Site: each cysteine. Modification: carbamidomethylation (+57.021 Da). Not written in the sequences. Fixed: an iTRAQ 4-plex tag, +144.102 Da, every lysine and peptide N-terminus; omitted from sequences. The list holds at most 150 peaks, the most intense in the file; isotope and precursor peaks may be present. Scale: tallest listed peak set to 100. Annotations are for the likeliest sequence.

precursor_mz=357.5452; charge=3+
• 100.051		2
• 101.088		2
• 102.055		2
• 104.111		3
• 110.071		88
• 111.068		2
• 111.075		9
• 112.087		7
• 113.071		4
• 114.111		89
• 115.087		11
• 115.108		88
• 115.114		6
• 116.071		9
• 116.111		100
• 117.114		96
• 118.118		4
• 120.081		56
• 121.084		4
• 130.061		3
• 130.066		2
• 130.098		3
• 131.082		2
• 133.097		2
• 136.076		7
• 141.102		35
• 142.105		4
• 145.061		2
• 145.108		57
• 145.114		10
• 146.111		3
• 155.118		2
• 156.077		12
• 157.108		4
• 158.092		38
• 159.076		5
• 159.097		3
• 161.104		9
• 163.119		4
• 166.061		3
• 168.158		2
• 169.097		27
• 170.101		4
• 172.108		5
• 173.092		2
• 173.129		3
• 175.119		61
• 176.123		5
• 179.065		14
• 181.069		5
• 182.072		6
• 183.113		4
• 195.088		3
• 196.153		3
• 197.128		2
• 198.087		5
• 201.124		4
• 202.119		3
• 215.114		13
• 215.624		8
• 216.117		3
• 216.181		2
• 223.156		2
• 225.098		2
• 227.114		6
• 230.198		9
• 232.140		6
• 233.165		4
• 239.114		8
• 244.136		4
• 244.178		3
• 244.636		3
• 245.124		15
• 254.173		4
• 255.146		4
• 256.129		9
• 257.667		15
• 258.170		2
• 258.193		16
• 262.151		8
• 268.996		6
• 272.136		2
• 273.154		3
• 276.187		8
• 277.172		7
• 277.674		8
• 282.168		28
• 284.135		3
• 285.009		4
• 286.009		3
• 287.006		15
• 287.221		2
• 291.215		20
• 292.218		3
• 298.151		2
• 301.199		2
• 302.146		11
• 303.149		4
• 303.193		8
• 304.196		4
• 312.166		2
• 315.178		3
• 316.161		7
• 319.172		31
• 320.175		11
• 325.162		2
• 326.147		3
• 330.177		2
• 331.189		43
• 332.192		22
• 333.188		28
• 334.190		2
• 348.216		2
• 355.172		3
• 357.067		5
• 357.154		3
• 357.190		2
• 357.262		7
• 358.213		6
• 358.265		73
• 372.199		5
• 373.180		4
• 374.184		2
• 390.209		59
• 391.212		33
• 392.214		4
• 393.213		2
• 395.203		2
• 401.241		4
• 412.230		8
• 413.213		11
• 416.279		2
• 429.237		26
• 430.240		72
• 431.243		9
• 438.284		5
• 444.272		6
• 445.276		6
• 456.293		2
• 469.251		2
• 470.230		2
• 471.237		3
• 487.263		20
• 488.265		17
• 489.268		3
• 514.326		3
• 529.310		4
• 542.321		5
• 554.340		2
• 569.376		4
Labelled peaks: 175.119 y1, 262.151 y2, 333.188 y3, 430.240 y4, 215.624 y4++, 529.310 y5, 282.168 b1, 429.237 b2, 542.321 b3, 157.108 y1-H2O, 158.092 y1-NH3, 245.124 y2-NH3, 315.178 y3-H2O, 316.161 y3-NH3, 412.230 y4-H2O, 413.213 y4-NH3, 254.173 a1, 401.241 a2, 514.326 a3, 131.082 internal-AS-CO, 141.102 internal-PA-CO, 159.076 internal-AS, 169.097 internal-PA, 197.128 internal-VP, 256.129 internal-PAS, 110.071 imm H, 112.087 imm R-NH3, 120.081 imm F, 145.108 intact tag, 114.111 reporter ion, 115.108 reporter ion, 115.114 reporter ion, 116.111 reporter ion, 117.114 reporter ion, 111.075 imm H M+1, 118.118 reporter ion M+1, 121.084 imm F M+1, 142.105 internal-PA-CO M+1, 146.111 intact tag M+1, 159.097 y1-NH3 M+1, 170.101 internal-PA M+1, 176.123 y1 M+1, 334.190 y3 M+1, 431.243 y4 M+1
First choice: HFIVPASR [99%]
Mods: only the fixed ones
Calculated mass: 1069.6154 Da
Precursor mass error: -1.6 ppm
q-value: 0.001
Protein's organism: Mus musculus
Neutral mass: 1069.614 Da

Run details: Organism of origin: Mus musculus. Conditions of this sample: material: sperm; itraq mix: Cmtm4 knockout and wild type. Digestion of the proteins employed trypsin. Instrument = Q Exactive.